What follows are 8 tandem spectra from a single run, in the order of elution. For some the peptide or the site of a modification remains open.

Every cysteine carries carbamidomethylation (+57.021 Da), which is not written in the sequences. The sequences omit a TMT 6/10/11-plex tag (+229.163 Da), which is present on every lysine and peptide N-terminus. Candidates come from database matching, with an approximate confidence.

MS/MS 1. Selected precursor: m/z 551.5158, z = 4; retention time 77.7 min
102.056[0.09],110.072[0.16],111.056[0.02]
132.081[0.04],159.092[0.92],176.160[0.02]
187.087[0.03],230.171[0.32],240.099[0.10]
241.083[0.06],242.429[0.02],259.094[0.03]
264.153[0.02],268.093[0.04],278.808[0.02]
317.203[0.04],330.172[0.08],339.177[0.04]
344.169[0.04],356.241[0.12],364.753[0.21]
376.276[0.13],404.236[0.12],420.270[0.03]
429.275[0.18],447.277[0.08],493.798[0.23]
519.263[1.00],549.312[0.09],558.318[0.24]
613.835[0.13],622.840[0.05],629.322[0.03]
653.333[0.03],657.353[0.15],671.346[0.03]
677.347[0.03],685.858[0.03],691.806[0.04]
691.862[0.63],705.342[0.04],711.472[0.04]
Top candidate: SSDWSS(ph)EEEEPVRK
Confidence in the match: 80%
Other contenders: SSDWS(ph)SEEEEPVRK (prob. 15%)
Protein's organism: Mus musculus | Neutral mass: 2202.034 Da
Identified fragments for the leading candidate: [(376.276, "y(1)"), (364.753, "y(4)^2+"), (429.275, "y(5)^2+"), (493.798, "y(6)^2+"), (558.318, "y(7)^2+"), (622.840, "y(8)^2+"), (317.203, "b(1)"), (404.236, "b(2)"), (519.263, "b(3)"), (705.342, "b(4)"), (711.472, "y(4)-NH3"), (356.241, "y(4)-NH3^2+"), (420.270, "y(5)-H2O^2+"), (549.312, "y(7)-H2O^2+"), (613.835, "y(8)-H2O^2+"), (657.353, "y(9)-H3PO4^2+"), (677.347, "a(4)"), (241.083, "int EE-H2O"), (259.094, "int EE"), (102.056, "imm. E"), (159.092, "imm. W"), (230.171, "intact tag")]

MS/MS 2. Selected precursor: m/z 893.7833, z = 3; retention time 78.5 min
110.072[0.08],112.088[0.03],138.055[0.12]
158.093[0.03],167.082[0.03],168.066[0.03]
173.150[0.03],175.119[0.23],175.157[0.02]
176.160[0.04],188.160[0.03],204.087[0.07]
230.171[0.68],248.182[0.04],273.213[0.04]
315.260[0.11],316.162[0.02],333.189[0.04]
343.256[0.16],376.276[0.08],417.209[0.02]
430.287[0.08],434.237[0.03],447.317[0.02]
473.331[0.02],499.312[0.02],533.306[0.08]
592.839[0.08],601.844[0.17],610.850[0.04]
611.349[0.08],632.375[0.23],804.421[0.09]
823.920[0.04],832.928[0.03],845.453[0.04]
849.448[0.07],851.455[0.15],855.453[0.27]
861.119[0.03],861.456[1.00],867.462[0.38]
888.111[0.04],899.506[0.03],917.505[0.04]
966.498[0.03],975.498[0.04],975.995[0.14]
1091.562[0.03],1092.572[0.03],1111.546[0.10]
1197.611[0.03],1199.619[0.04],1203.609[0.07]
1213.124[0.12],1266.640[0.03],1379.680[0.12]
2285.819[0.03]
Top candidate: LSS(ph)SKSGDNSSSSLGDVVTGTR
Confidence in the match: 40%
Other contenders: LSSSKS(ph)GDNSSSSLGDVVTGTR (prob. 30%); LSSS(ph)KSGDNSSSSLGDVVTGTR (prob. 20%)
Protein's organism: Mus musculus | Neutral mass: 2678.328 Da
Identified fragments for the leading candidate: [(175.119, "y(1)"), (333.189, "y(3)"), (434.237, "y(4)"), (533.306, "y(5)"), (632.375, "y(6)"), (804.421, "y(8)"), (917.505, "y(9)"), (1091.562, "y(11)"), (1379.680, "y(14)"), (343.256, "b(1)"), (430.287, "b(2)"), (158.093, "y(1)-NH3"), (316.162, "y(3)-NH3"), (417.209, "y(4)-NH3"), (899.506, "y(9)-H2O"), (499.312, "b(3)-H3PO4"), (601.844, "b(8)-H3PO4^2+"), (832.928, "b(13)-H3PO4^2+"), (975.498, "b(16)-H3PO4^2+"), (315.260, "a(1)"), (861.119, "p-H3PO4^3+"), (888.111, "p-NH3^3+"), (112.088, "imm. R-NH3"), (230.171, "intact tag"), (1092.572, "y(11) M+1")]

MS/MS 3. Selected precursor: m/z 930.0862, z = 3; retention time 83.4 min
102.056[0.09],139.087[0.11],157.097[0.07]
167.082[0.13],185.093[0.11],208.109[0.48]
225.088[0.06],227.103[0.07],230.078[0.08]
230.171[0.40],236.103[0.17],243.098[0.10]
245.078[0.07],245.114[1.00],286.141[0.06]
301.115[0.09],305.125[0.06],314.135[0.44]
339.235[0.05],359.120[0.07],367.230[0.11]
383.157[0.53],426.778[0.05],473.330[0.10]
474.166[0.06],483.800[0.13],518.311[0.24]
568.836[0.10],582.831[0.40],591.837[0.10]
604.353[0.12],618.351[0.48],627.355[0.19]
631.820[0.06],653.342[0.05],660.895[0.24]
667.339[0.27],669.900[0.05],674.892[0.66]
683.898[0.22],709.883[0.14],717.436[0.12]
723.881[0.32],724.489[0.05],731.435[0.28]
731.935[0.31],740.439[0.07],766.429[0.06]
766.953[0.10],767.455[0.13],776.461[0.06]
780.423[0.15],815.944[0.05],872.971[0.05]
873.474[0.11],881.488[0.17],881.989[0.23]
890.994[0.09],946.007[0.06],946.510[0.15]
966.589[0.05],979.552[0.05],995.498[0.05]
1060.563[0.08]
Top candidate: HKQNS(ph)EALIANDELDCS(ph)PE
Confidence in the match: 99%
Modified residues: phosphorylation on S5 and phosphorylation on S17 | Monoisotopic mass: 2787.2230 Da | Mass error: +5.0 ppm | Backbone bonds with an ion: 11 of 18 | Protein's organism: Mus musculus | Neutral mass: 2787.237 Da
Identified fragments: [(245.114, "y(2)"), (367.230, "b(1)"), (724.489, "b(2)"), (426.778, "b(3)^2+"), (966.589, "b(4)"), (483.800, "b(4)^2+"), (631.820, "b(6)^2+"), (667.339, "b(7)^2+"), (723.881, "b(8)^2+"), (780.423, "b(9)^2+"), (815.944, "b(10)^2+"), (872.971, "b(11)^2+"), (227.103, "y(2)-H2O"), (314.135, "y(3)-H3PO4"), (474.166, "y(4)-H3PO4"), (518.311, "b(5)-H3PO4^2+"), (582.831, "b(6)-H3PO4^2+"), (618.351, "b(7)-H3PO4^2+"), (674.892, "b(8)-H3PO4^2+"), (731.435, "b(9)-H3PO4^2+"), (766.953, "b(10)-H3PO4^2+"), (881.488, "b(12)-H3PO4^2+"), (946.007, "b(13)-H3PO4^2+"), (339.235, "a(1)"), (230.078, "int ND"), (245.078, "int DE"), (301.115, "int AND"), (359.120, "int NDE"), (102.056, "imm. E"), (230.171, "intact tag"), (731.935, "b(9)-H3PO4^2+ M+1"), (767.455, "b(10)-H3PO4^2+ M+1"), (873.474, "b(11)^2+ M+1"), (881.989, "b(12)-H3PO4^2+ M+1")]

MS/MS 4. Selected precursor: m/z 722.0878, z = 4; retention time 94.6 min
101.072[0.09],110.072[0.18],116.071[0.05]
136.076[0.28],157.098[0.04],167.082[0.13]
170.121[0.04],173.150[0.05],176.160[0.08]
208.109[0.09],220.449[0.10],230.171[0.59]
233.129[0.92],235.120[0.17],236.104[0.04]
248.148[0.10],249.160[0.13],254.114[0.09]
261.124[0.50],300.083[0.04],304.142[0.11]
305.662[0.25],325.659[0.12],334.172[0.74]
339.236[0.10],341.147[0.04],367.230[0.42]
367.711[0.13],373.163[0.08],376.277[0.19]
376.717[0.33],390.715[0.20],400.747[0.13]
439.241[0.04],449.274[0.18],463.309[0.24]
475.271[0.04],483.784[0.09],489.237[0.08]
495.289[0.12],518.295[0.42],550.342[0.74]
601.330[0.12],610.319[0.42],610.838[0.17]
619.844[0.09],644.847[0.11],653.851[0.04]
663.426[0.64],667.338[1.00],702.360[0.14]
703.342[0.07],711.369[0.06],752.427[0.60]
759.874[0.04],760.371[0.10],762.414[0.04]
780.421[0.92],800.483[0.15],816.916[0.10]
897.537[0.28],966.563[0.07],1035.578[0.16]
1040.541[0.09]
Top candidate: HQDGLPYIDDS(ph)PSSS(ph)PHLSSK
Confidence in the match: 65%
Other contenders: HQDGLPYIDDSPSS(ph)S(ph)PHLSSK (prob. 20%); HQDGLPYIDDSPS(ph)SS(ph)PHLSSK (prob. 10%)
Protein's organism: Mus musculus | Neutral mass: 2884.322 Da
Identified fragments for the leading candidate: [(376.277, "y(1)"), (463.309, "y(2)"), (550.342, "y(3)"), (663.426, "y(4)"), (800.483, "y(5)"), (400.747, "y(5)^2+"), (897.537, "y(6)"), (449.274, "y(6)^2+"), (367.230, "b(1)"), (495.289, "b(2)"), (248.148, "b(2)^2+"), (610.319, "b(3)"), (305.662, "b(3)^2+"), (667.338, "b(4)"), (334.172, "b(4)^2+"), (780.421, "b(5)"), (390.715, "b(5)^2+"), (439.241, "b(6)^2+"), (1040.541, "b(7)"), (966.563, "y(7)-H3PO4"), (483.784, "y(7)-H3PO4^2+"), (325.659, "b(4)-NH3^2+"), (762.414, "b(5)-H2O"), (339.236, "a(1)"), (752.427, "a(5)"), (233.129, "int PY-CO"), (235.120, "int PH"), (261.124, "int PY"), (489.237, "int PYID"), (101.072, "imm. Q"), (110.072, "imm. H"), (136.076, "imm. Y"), (230.171, "intact tag")]

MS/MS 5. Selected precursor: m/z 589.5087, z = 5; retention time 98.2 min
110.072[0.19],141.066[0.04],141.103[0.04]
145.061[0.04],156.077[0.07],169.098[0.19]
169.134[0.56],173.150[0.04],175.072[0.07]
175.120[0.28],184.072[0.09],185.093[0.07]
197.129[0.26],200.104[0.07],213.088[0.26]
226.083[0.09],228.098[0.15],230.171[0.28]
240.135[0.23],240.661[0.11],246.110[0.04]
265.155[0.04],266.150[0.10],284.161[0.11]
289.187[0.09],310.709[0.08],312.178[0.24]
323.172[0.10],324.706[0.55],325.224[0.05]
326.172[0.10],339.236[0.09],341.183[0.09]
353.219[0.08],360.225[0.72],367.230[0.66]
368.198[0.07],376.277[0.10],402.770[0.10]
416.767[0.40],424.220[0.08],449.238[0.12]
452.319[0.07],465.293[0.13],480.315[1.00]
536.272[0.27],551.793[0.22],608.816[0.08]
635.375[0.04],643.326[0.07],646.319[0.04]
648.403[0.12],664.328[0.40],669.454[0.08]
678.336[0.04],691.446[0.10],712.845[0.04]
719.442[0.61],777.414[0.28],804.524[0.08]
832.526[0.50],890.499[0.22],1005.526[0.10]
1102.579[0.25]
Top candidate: HIPAALPVSGTLSSS(ph)NPDLLQSHHR
Confidence in the match: 45%
Other contenders: HIPAALPVS(ph)GTLSSSNPDLLQSHHR (prob. 20%); HIPAALPVSGTLS(ph)SSNPDLLQSHHR (prob. 10%); HIPAALPVSGT(ph)LSSSNPDLLQSHHR (prob. 10%)
Protein's organism: Mus musculus | Neutral mass: 2942.507 Da
Identified fragments for the leading candidate: [(175.120, "y(1)"), (312.178, "y(2)"), (449.238, "y(3)"), (536.272, "y(4)"), (664.328, "y(5)"), (777.414, "y(6)"), (890.499, "y(7)"), (1005.526, "y(8)"), (1102.579, "y(9)"), (551.793, "y(9)^2+"), (368.198, "y(9)^3+"), (608.816, "y(10)^2+"), (367.230, "b(1)"), (480.315, "b(2)"), (240.661, "b(2)^2+"), (289.187, "b(3)^2+"), (648.403, "b(4)"), (324.706, "b(4)^2+"), (719.442, "b(5)"), (360.225, "b(5)^2+"), (832.526, "b(6)"), (416.767, "b(6)^2+"), (465.293, "b(7)^2+"), (646.319, "y(5)-H2O"), (643.326, "y(11)-H3PO4^2+"), (339.236, "a(1)"), (452.319, "a(2)"), (691.446, "a(5)"), (141.103, "int PA-CO"), (145.061, "int SG"), (169.098, "int PA"), (169.134, "int PV-CO"), (175.072, "int SS"), (185.093, "int PD-CO"), (197.129, "int PV"), (213.088, "int PD"), (228.098, "int SGT-H2O"), (240.135, "int PAA"), (246.110, "int SGT"), (266.150, "int PVS-H2O"), (284.161, "int PVS"), (326.172, "int PDL"), (341.183, "int PVSG"), (353.219, "int IPAA"), (110.072, "imm. H"), (230.171, "intact tag")]

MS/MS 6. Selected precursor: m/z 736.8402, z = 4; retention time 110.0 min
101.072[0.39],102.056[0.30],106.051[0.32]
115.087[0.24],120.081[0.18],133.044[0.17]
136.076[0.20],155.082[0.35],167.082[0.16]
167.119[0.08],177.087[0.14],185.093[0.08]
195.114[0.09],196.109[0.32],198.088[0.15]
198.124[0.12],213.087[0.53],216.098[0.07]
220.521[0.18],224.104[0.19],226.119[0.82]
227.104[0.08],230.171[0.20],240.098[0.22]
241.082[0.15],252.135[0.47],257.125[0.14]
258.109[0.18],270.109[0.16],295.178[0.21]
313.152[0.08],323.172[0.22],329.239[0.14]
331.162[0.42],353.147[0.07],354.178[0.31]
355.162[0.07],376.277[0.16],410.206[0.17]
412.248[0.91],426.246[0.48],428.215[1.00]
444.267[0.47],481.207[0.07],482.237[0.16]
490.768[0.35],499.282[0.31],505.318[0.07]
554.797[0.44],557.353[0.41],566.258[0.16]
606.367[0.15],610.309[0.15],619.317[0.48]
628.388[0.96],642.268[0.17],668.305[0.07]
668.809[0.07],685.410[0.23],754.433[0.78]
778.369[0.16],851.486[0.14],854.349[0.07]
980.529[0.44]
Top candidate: VDLAGS(ph)PEQEASGLPDPQQQCPPGAS
Confidence in the match: 90%
Modified residues: phosphorylation on S6 | Monoisotopic mass: 2943.3160 Da | Mass error: +5.3 ppm | Backbone bonds with an ion: 9 of 25 | Protein's organism: Mus musculus | Neutral mass: 2943.332 Da
Identified fragments: [(106.051, "y(1)"), (177.087, "y(2)"), (331.162, "y(4)"), (428.215, "y(5)"), (329.239, "b(1)"), (444.267, "b(2)"), (557.353, "b(3)"), (628.388, "b(4)"), (685.410, "b(5)"), (216.098, "y(3)-H2O"), (313.152, "y(4)-H2O"), (410.206, "y(5)-H2O"), (754.433, "b(6)-H3PO4"), (851.486, "b(7)-H3PO4"), (980.529, "b(8)-H3PO4"), (226.119, "int PGA"), (252.135, "int PPG"), (323.172, "int PPGA"), (354.178, "int PQQ"), (355.162, "int PEQ"), (482.237, "int PQQQ"), (566.258, "int PDPQQ"), (642.268, "int PQQQC"), (101.072, "imm. Q"), (102.056, "imm. E"), (133.044, "imm. C(cam)"), (230.171, "intact tag")]

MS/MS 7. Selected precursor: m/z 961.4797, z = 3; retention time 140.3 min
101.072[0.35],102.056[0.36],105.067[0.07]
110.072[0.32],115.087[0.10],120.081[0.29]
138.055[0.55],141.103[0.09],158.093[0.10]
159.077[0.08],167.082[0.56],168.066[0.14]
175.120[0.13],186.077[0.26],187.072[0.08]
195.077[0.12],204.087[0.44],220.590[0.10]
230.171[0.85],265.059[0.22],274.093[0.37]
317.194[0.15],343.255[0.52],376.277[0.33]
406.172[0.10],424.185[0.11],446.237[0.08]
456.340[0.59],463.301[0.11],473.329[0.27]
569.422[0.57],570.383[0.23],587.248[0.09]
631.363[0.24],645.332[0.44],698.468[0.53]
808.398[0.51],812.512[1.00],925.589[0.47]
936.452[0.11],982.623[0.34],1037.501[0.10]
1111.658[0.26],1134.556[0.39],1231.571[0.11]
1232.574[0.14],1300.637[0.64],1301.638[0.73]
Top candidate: ILLENLGEASSQPS(ph)PTQYAQEAAR
Confidence in the match: 90%
Modified residues: phosphorylation on S14 | Monoisotopic mass: 2881.4062 Da | Mass error: +3.8 ppm | Backbone bonds with an ion: 16 of 23 | Protein's organism: Mus musculus | Neutral mass: 2881.417 Da
Identified fragments: [(175.120, "y(1)"), (317.194, "y(3)"), (446.237, "y(4)"), (645.332, "y(6)"), (808.398, "y(7)"), (936.452, "y(8)"), (1037.501, "y(9)"), (1134.556, "y(10)"), (343.255, "b(1)"), (456.340, "b(2)"), (569.422, "b(3)"), (698.468, "b(4)"), (812.512, "b(5)"), (925.589, "b(6)"), (982.623, "b(7)"), (1111.658, "b(8)"), (158.093, "y(1)-NH3"), (1300.637, "y(12)-H3PO4"), (159.077, "int AS"), (187.072, "int GE"), (265.059, "int PS(ph)"), (101.072, "imm. Q"), (102.056, "imm. E"), (230.171, "intact tag"), (1301.638, "y(12)-H3PO4 M+1")]

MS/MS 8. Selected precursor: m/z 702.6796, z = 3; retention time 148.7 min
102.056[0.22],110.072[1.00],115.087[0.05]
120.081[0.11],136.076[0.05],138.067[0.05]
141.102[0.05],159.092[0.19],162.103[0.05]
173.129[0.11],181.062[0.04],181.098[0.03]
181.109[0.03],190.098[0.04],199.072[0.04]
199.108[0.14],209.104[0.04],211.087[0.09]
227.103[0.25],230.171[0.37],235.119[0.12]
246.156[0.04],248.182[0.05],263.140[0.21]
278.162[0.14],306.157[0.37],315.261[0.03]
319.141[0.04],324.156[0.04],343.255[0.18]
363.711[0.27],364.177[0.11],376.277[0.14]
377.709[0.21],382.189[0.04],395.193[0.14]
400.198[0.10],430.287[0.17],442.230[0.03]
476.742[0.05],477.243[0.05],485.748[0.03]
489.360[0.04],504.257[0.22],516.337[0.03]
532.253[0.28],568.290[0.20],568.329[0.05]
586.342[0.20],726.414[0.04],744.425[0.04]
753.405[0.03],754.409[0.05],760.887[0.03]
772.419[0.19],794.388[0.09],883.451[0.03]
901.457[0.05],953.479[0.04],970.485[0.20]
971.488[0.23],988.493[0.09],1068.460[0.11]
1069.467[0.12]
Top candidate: LSSS(ph)WESLLPEPAHPF
Confidence in the match: 60%
Other contenders: LSS(ph)SWESLLPEPAHPF (prob. 40%)
Protein's organism: Mus musculus | Neutral mass: 2105.017 Da
Identified fragments for the leading candidate: [(263.140, "y(2)"), (400.198, "y(3)"), (568.290, "y(5)"), (794.388, "y(7)"), (343.255, "b(1)"), (430.287, "b(2)"), (382.189, "y(3)-H2O"), (586.342, "b(4)-H3PO4"), (772.419, "b(5)-H3PO4"), (901.457, "b(6)-H3PO4"), (988.493, "b(7)-H3PO4"), (1068.460, "b(7)-H2O"), (315.261, "a(1)"), (306.157, "int PAH"), (324.156, "int PEP"), (395.193, "int PEPA"), (532.253, "int PEPAH"), (102.056, "imm. E"), (110.072, "imm. H"), (120.081, "imm. F"), (159.092, "imm. W"), (230.171, "intact tag"), (1069.467, "b(7)-H2O M+1")]

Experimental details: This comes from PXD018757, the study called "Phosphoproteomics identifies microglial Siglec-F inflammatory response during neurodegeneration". Sample organism: Mus musculus. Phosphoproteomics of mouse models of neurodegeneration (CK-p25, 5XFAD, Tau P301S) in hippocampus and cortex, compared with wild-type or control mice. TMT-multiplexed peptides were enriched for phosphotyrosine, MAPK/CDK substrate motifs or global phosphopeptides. Digestion of the proteins employed trypsin. Fragmentation | HCD.